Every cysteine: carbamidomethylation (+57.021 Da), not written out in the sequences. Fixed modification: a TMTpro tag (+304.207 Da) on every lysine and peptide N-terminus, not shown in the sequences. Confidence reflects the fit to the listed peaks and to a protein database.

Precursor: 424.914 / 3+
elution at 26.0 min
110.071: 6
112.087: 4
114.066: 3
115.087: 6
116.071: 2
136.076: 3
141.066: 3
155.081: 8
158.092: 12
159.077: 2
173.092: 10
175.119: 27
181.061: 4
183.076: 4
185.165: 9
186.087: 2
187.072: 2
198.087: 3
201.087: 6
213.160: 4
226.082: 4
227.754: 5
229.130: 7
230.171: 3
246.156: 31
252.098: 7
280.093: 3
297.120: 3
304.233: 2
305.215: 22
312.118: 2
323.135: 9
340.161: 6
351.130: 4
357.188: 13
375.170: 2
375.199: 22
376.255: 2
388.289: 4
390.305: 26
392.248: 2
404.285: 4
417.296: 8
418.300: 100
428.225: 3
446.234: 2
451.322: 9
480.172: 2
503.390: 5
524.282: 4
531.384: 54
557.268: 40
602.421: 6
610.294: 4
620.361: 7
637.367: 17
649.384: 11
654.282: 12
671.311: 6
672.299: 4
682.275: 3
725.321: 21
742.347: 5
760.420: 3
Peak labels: none made
Top hit: unassigned

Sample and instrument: Origin (species): Homo sapiens. Sample details: material: cells. Peptides were generated by digestion with trypsin. The peptide ions were fragmented by HCD.